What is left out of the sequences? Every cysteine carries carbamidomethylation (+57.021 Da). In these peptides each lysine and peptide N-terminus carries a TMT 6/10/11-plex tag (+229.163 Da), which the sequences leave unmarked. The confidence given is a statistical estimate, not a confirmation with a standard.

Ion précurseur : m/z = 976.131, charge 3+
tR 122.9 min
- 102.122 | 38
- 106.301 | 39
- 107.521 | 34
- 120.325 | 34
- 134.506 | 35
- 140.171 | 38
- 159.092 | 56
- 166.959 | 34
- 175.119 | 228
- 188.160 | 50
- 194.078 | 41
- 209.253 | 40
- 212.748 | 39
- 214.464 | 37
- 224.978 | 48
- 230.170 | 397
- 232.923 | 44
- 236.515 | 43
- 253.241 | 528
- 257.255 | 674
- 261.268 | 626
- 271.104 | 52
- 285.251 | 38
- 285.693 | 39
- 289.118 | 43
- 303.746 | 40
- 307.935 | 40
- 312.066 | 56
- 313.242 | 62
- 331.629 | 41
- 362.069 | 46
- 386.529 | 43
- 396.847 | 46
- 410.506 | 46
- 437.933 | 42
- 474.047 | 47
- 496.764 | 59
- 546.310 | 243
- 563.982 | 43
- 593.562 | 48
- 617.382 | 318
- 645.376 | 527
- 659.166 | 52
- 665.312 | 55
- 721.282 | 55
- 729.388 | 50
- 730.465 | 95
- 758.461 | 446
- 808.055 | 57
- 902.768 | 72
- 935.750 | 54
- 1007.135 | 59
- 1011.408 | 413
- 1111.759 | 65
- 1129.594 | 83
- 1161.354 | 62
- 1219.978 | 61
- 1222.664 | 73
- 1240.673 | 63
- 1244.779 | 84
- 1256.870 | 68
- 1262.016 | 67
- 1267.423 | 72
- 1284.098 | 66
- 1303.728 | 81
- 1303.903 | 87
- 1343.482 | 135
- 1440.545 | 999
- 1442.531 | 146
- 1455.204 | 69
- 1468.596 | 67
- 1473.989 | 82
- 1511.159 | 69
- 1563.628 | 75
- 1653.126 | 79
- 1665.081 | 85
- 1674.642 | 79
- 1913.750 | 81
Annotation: 175.119 y1, 1011.408 y7, 1343.482 y10, 1440.545 y11, 546.310 b4, 645.376 b5, 758.461 b6, 1129.594 b9, 617.382 a5, 730.465 a6, 729.388 int(PNCK), 159.092 imm(W), 230.170 tag ion
Best match: GTTGVLPNCKPCGDCFNNWDR
Estimated probability: 90%
Alternatives: none found
Molecular formula: C118[13C]8H194N34[15N]2O38S3; Calculated monoisotopic mass: 2925.3726 Da; Matched intensity: 43%; Bond coverage: 8 of 20; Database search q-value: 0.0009; Source protein: Laminin, beta 1 (MGAL_10B068290, A0A8B6D042); Protein positions: 1151-1171; Taxon: Mytilus galloprovincialis; Neutral mass: 2925.371 Da

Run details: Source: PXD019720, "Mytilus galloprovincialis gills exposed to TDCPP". The material is from Mytilus galloprovincialis. Experimental condition: run type: fraction series; material: gills; mixed conditions: control, solvent control (acetone) and TDCPP 10 µg/L at 7 and 28 days; extract: high pH reversed-phase peptide fraction; fraction: fraction 6. The protein sample was treated with trypsin for digestion. Source instrument: LTQ Orbitrap Elite.